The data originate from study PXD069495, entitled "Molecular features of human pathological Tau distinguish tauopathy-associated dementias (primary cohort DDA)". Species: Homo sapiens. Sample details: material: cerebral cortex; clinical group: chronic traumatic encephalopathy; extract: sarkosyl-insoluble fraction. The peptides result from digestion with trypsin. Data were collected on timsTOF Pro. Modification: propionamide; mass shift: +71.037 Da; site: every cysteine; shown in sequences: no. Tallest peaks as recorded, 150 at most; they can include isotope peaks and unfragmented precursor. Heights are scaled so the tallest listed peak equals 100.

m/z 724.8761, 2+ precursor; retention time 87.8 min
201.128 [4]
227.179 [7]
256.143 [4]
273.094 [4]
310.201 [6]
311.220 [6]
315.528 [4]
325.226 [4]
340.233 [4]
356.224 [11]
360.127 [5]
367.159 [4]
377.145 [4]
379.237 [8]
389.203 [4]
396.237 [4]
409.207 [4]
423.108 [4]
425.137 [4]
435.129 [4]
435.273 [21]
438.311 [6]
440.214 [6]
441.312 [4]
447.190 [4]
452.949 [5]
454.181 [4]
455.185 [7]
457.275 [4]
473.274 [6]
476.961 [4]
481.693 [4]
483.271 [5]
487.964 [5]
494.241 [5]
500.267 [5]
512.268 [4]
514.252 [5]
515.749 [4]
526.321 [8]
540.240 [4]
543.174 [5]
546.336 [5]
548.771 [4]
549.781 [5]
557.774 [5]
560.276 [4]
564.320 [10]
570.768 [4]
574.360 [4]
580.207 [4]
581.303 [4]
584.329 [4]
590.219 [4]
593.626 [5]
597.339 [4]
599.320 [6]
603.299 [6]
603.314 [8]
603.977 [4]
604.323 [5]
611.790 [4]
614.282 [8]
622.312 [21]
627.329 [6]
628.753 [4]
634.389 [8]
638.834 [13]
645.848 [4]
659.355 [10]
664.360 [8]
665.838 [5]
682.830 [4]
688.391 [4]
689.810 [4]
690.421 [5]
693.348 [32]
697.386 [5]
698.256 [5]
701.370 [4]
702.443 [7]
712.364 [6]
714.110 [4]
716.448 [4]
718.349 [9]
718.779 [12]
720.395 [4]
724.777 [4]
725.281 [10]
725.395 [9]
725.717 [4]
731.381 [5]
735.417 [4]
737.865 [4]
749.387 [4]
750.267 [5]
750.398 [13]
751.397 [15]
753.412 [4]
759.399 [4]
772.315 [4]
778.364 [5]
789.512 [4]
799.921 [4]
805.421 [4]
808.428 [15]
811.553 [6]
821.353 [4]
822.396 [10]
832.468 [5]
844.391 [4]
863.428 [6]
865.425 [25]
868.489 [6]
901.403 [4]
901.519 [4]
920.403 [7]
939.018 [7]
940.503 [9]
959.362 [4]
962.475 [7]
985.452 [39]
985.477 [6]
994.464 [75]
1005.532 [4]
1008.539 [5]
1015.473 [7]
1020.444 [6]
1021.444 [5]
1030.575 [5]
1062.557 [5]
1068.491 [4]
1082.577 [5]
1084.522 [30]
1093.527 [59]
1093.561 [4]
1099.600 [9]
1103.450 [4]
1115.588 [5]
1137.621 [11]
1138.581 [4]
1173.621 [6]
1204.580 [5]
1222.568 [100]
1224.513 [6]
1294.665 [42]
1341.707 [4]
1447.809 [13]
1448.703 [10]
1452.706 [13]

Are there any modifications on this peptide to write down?
The answer is no.

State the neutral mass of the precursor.
1447.738 Da, the result of (m/z minus 1.00728) times 2.

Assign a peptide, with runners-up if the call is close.
IIEVEDWEIFR [99%]

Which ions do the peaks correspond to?
1222.568: y9+, 994.464: y7+, 1093.527: y8+, 865.425: y6+, 435.273: y3+, 750.398: y5+, 356.224: b3+, 564.320: y4+, 227.179: b2+, 1204.580: y9-H2O+, 611.790: y9++, 584.329: b5+

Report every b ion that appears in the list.
b2, b3 and b5.